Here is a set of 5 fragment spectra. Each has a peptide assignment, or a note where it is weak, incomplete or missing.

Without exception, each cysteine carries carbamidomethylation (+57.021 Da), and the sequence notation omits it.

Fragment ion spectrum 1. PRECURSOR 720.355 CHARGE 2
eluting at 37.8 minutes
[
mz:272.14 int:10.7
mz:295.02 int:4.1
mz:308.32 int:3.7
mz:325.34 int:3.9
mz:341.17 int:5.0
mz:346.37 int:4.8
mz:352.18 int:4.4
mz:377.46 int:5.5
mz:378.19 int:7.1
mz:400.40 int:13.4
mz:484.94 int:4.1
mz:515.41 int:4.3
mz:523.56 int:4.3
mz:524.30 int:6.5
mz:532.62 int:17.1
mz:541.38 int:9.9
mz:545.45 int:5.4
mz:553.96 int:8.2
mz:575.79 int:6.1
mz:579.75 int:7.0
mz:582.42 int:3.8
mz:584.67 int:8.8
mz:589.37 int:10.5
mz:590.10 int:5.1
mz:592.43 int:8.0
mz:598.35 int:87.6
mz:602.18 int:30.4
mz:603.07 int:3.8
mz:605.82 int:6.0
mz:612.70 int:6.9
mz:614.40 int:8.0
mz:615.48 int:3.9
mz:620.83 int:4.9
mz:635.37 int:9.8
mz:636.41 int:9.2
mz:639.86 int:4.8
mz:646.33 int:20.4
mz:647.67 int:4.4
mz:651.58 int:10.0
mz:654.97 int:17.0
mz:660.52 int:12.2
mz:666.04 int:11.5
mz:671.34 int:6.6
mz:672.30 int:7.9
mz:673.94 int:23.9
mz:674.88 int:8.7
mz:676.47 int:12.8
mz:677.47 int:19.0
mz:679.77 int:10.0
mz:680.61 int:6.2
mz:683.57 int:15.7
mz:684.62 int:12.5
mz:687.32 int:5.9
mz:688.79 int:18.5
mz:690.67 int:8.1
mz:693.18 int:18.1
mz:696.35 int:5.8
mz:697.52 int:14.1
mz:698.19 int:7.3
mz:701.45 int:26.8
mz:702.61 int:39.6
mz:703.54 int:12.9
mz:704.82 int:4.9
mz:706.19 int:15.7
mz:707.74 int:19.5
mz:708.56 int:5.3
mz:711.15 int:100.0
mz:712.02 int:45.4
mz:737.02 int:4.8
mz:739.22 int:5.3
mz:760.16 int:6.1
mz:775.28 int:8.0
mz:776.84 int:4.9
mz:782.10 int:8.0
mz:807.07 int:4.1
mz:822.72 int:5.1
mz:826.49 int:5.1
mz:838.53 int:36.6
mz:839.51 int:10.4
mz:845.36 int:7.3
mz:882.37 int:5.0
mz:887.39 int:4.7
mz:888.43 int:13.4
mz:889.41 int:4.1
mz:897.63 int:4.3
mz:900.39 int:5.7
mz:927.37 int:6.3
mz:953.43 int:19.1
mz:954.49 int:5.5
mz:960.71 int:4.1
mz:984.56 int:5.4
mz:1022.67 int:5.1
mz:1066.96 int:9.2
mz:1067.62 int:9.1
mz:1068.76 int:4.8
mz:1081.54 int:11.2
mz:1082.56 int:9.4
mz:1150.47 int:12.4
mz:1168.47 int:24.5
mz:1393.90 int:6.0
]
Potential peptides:
1) MNLQDHSTLQPR (very high, 98%)
Theoretical neutral mass: 1438.6987 Da
Source protein: Pleckstrin homology-like domain family B member 2 (Phldb2, Q8K1N2)
Position in protein: 210-221
Protein's organism: Mus musculus
Order not fixed by the main ion series: N2-L3, P11-R12
Peak labels: y2 (272.14), y3 (400.40), y5 (614.40), y6 (701.45), y7 (838.53), y8 (953.43), y9 (1081.54), y9++ (541.38), y11++ (654.97), b5 (602.18), b6 (739.22), b7 (826.49), b8 (927.37), b10 (1168.47), b3-H2O (341.17), b10-H2O (1150.47), precursor-H2O++ (711.15), b5 13C (603.07), y5 13C (615.48), y7 13C (839.51), y8 13C (954.49), y9 13C (1082.56)

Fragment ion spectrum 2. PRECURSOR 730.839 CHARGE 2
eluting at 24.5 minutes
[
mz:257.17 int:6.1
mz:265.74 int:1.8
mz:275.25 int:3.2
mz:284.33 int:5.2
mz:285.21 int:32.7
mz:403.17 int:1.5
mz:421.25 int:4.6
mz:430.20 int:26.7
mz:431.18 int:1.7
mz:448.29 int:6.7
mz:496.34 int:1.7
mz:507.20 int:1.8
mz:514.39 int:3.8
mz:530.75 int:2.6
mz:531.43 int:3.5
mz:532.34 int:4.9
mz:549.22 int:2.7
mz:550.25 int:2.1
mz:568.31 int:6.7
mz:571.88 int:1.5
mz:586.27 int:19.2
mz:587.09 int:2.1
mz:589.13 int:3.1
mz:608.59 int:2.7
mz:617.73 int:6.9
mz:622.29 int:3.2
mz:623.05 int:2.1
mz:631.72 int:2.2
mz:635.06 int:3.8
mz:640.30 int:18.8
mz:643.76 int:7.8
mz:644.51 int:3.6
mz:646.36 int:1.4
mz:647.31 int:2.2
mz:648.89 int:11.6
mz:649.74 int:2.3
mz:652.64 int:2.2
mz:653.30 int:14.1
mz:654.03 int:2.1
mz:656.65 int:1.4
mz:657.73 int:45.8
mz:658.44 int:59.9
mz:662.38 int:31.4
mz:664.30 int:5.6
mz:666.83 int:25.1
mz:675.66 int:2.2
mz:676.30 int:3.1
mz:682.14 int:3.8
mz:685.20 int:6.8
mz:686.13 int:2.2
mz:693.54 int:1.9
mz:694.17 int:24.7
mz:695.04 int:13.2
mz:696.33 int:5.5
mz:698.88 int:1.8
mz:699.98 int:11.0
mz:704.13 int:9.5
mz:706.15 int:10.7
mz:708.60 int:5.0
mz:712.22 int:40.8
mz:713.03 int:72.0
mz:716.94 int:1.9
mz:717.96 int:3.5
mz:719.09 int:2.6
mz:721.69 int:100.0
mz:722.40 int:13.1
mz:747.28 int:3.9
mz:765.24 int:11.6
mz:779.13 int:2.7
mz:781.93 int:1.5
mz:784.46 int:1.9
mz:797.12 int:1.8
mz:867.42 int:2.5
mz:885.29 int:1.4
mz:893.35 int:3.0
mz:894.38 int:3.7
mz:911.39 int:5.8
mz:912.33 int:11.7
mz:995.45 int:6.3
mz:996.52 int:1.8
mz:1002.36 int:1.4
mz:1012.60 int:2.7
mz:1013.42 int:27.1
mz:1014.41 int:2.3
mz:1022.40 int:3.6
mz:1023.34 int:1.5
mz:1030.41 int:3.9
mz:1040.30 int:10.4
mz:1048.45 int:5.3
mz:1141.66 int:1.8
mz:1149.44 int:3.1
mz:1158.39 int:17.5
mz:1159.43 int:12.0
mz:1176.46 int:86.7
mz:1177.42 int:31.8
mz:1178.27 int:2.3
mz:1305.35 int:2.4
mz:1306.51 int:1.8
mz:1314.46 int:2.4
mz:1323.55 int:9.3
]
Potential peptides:
1) HFYTFTNEHHK (very high, 99%)
Theoretical neutral mass: 1459.6633 Da
Source protein: Exosome complex exonuclease RRP44 (Dis3, Q9CSH3)
Position in protein: 119-129
Protein's organism: Mus musculus
Order not fixed by the main ion series: none
Peak labels: y3 (421.25), y5 (664.30), y6 (765.24), y7 (912.33), y8 (1013.42), y9 (1176.46), y10 (1323.55), y10++ (662.38), b2 (285.21), b4 (549.22), b5 (696.33), b7 (911.39), b8 (1040.30), b10 (1314.46), b10++ (657.73), y3-H2O (403.17), y5-NH3 (647.31), y6-H2O (747.28), y8-H2O (995.45), y9-H2O (1158.39), y10-H2O++ (653.30), b3-H2O (430.20), b7-H2O (893.35), b8-H2O (1022.40), b10-H2O++ (648.89), a2 (257.17), a9 (1149.44), precursor-H2O++ (721.69), b3-H2O 13C (431.18), y8-H2O 13C (996.52), y8 13C (1014.41)

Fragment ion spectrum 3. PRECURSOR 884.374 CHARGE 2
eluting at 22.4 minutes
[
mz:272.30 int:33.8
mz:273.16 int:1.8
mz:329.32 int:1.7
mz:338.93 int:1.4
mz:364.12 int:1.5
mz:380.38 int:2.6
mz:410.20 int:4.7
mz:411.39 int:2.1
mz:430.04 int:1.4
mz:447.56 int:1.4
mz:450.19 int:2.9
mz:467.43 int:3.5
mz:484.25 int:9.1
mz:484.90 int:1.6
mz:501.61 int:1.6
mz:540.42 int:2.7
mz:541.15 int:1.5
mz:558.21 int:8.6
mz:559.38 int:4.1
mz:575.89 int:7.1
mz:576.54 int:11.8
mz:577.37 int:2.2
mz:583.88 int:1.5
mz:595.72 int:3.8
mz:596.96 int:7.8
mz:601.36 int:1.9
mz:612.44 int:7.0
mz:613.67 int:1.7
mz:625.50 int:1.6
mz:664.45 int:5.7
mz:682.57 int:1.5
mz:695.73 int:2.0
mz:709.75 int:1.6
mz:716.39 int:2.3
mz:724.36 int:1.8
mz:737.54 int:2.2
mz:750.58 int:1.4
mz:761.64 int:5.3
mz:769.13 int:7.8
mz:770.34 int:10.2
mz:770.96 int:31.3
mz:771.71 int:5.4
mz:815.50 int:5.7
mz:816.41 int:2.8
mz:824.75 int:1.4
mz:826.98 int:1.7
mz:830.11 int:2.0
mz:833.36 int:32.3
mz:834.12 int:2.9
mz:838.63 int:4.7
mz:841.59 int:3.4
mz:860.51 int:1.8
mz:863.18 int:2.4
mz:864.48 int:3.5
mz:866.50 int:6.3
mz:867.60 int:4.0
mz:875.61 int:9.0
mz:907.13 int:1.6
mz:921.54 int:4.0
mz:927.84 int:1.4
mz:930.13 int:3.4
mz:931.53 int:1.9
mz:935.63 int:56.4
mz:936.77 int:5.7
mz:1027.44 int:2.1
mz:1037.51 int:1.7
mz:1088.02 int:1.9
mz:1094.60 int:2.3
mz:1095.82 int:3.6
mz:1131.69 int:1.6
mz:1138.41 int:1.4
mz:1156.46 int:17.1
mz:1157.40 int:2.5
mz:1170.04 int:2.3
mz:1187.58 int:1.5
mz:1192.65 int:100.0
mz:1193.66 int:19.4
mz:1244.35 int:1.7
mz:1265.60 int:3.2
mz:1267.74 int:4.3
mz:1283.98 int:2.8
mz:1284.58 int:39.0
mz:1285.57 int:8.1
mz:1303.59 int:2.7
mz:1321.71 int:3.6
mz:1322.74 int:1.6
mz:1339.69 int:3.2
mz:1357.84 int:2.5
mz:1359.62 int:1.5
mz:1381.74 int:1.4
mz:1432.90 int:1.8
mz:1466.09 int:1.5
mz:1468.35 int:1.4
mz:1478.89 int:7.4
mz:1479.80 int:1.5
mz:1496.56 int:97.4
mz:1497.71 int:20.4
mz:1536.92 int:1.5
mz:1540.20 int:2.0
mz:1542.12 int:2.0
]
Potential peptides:
1) ACSQEPCPPEQPDPR (very high, 99%)
Theoretical neutral mass: 1766.7352 Da
Source protein: ADAMTS-like protein 4 (Adamtsl4, Q80T21)
Position in protein: 337-351
Protein's organism: Mus musculus
Order not fixed by the main ion series: A1-C2, S3-Q4, P6-C7, P12-D13, P14-R15
Peak labels: y2 (272.30), y4 (484.25), y5 (612.44), y7 (838.63), y8 (935.63), y10 (1192.65), y10++ (596.96), y11 (1321.71), y13++ (769.13), b5 (576.54), b7 (833.36), b9 (1027.44), b10 (1156.46), b11 (1284.58), b13 (1496.56), y4-NH3 (467.43), y11-H2O (1303.59), b5-H2O (558.21), b7-H2O (815.50), precursor-H2O++ (875.61), b5 13C (577.37), y8 13C (936.77), b10 13C (1157.40), y10 13C (1193.66), b11 13C (1285.57), y11 13C (1322.74), b13 13C (1497.71)

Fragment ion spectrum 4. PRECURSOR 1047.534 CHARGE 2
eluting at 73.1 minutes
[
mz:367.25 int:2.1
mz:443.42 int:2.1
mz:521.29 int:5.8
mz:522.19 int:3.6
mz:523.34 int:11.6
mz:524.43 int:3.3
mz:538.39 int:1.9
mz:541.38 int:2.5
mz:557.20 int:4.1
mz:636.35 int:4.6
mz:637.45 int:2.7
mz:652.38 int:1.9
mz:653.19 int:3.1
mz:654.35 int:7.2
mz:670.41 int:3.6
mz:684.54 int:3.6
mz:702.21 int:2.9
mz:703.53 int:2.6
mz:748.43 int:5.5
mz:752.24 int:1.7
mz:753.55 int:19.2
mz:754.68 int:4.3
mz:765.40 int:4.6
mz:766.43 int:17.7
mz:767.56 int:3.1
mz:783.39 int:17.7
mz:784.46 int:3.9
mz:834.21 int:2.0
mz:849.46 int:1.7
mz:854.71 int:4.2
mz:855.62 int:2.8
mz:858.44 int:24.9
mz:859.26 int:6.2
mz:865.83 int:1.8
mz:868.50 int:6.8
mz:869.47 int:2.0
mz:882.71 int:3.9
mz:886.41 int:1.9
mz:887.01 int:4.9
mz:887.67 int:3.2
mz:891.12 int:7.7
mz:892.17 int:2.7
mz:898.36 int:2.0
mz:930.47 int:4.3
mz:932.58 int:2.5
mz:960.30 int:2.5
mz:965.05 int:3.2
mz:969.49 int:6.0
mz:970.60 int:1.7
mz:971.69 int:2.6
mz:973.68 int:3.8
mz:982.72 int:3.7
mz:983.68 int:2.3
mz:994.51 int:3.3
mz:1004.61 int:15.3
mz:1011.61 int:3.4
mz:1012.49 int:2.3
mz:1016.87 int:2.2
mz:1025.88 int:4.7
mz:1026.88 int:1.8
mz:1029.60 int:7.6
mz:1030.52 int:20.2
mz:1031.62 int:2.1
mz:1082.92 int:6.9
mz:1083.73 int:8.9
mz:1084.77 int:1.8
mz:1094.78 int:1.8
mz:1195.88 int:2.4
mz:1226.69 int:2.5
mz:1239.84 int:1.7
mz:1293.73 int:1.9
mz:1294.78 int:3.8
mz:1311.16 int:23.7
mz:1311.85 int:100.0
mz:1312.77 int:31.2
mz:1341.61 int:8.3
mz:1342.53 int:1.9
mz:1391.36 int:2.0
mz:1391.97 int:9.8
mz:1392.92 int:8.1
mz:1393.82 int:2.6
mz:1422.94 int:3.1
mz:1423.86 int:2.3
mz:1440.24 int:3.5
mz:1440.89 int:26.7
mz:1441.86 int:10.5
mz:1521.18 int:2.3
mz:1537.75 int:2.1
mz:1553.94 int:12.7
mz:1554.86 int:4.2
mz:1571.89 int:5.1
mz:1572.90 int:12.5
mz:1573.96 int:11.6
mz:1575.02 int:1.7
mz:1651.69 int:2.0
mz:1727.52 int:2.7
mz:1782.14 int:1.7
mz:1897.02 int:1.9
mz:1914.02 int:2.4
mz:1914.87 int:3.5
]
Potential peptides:
1) HFHVHLKIADLMQFDDK (moderate, 65%)
Peak labels: y5 (652.38), y6 (783.39), y8 (1011.61), b4 (521.29), b9 (1083.73), b11 (1311.85), y6-H2O (765.40), y6-NH3 (766.43), y8-NH3 (994.51), b6-H2O (753.55), b7-NH3 (882.71), b11-NH3 (1294.78), b13-NH3 (1553.94), b6-H2O 13C (754.68), y6-NH3 13C (767.56), y6 13C (784.46), y8 13C (1012.49), b9 13C (1084.77), b11 13C (1312.77), b13-NH3 13C (1554.86)

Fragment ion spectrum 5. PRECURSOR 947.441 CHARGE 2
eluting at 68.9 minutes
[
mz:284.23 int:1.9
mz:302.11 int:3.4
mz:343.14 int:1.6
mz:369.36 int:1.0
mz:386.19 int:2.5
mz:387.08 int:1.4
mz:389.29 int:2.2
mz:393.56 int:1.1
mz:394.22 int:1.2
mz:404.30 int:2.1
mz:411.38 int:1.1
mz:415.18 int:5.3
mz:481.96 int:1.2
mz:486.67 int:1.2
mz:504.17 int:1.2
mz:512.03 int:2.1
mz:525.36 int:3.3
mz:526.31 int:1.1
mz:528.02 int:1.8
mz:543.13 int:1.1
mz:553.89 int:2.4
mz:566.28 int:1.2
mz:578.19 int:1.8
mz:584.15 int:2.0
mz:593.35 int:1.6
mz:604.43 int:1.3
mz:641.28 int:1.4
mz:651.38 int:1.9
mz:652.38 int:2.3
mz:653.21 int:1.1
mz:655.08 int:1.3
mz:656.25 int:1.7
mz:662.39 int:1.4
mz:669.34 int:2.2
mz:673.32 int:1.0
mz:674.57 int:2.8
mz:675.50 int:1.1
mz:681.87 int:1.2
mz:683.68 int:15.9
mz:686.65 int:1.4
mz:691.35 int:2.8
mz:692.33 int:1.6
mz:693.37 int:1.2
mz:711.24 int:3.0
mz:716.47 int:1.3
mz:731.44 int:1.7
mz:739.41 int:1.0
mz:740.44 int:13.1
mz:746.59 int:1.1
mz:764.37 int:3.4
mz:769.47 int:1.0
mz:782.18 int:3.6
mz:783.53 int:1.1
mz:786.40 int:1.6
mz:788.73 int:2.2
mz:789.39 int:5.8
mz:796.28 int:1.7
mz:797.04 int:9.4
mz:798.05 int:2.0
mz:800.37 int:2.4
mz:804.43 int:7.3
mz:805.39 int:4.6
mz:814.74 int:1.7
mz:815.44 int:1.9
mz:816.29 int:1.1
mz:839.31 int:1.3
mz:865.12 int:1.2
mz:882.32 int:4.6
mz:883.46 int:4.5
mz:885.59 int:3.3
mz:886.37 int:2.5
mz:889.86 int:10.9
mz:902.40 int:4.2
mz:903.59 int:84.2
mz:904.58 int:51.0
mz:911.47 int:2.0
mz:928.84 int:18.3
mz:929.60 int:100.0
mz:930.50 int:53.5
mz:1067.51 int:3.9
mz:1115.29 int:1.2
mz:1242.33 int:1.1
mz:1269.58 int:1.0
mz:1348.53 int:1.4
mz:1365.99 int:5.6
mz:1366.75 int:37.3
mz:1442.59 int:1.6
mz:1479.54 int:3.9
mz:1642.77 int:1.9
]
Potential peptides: none found

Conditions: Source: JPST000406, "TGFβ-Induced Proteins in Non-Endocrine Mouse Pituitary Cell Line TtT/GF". Species: Mus musculus. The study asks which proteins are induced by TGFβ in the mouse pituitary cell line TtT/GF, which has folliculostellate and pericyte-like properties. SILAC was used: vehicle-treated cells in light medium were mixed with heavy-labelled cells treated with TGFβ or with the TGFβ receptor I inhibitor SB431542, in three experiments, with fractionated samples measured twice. Proteins were subjected to digestion with trypsin. MS/MS acquired on LTQ Orbitrap. Fragments were measured at unit resolution, so match them within 0.5 m/z.